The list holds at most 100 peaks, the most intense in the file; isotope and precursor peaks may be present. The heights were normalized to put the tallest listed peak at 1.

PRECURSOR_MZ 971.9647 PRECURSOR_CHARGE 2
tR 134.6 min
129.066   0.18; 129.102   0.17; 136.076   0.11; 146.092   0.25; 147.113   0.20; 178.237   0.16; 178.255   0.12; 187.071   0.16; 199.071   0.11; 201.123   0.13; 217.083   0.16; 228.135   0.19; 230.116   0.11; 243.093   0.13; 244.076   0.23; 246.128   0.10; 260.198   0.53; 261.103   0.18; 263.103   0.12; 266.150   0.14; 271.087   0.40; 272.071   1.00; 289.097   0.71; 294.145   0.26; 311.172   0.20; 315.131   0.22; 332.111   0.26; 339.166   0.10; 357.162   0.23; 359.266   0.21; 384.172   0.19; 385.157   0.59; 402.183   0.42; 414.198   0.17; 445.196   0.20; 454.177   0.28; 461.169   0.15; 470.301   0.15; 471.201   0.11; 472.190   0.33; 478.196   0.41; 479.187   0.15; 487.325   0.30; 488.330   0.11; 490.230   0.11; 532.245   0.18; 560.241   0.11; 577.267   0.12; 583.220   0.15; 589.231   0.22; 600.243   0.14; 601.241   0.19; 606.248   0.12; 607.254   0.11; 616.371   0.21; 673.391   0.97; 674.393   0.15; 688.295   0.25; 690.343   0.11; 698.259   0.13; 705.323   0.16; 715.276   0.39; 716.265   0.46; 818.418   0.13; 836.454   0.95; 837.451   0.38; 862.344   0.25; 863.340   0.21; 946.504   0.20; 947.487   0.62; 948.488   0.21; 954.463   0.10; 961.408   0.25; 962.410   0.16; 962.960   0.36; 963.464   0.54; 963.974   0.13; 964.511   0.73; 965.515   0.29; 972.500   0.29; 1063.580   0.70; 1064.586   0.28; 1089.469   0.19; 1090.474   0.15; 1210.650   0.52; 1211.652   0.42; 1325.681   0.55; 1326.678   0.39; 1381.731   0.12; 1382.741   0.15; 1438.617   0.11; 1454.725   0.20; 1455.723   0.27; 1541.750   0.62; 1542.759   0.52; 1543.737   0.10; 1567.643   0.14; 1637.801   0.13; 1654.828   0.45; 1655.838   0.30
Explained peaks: 147.11: y1+, 260.20: y2+, 359.27: y3+, 487.33: y4+, 616.37: y5+, 673.39: y6+, 836.45: y7+, 964.51: y8+, 1063.58: y9+, 1210.65: y10+, 1325.68: y11+, 1454.73: y12+, 1541.75: y13+, 1654.83: y14+, 289.10: b2+, 402.18: b3+, 129.10: y1-H2O+, 470.30: y4-NH3+, 946.50: y8-H2O+, 947.49: y8-NH3+, 1637.80: y14-NH3+, 271.09: b2-H2O+, 272.07: b2-NH3+, 384.17: b3-H2O+, 385.16: b3-NH3+, 471.20: b4-H2O+, 472.19: b4-NH3+, 600.24: b5-H2O+, 715.28: b6-H2O+, 716.27: b6-NH3+, 862.34: b7-H2O+, 961.41: b8-H2O+, 1089.47: b9-H2O+, 1567.64: b13-NH3+, 261.10: a2+, 962.96: precursor-H2O++, 187.07: internal-GE, 199.07: internal-SE-H2O, 201.12: internal-LS, 217.08: internal-SE, 228.14: internal-VQ, 263.10: internal-DF, 315.13: internal-GEQ, 332.11: internal-SED, 414.20: internal-GEQV, 445.20: internal-LSED, 478.20: internal-QYGE, 490.23: internal-DFVQ, 136.08: immonium Y, 488.33: y4+ isotope, 674.39: y6+ isotope, 837.45: y7+ isotope, 863.34: b7-H2O+ isotope, 948.49: y8-NH3+ isotope, 962.41: b8-H2O+ isotope, 963.46: precursor-H2O++ isotope, 965.52: y8+ isotope, 1064.59: y9+ isotope, 1090.47: b9-H2O+ isotope, 1211.65: y10+ isotope, 1326.68: y11+ isotope, 1455.72: y12+ isotope, 1542.76: y13+ isotope, 1655.84: y14+ isotope
Candidate peptides:
1. QC(cam)LSEDFVQYGEQVLK (prob. 0.99)
Calculated monoisotopic mass: 1941.9142 Da
Mass error: +0.3 ppm
Explained intensity: 79%
Bonds covered: 14 of 15
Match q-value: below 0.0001
Species: Caenorhabditis elegans
Observed mass: 1941.915 Da
Order not fixed by the main ion series: Q1-C2

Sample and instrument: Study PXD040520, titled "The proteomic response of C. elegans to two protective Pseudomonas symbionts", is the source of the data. The biological material was derived from Caenorhabditis elegans. Sample conditions: material: whole body; genotype: wild type; treatment: Escherichia coli OP50 (control); time: 12 h post L4 (young adult); medium: peptone-free medium plates. Enzyme used for proteolysis: trypsin. MS instrument: Orbitrap Fusion Lumos | fragmentation: HCD.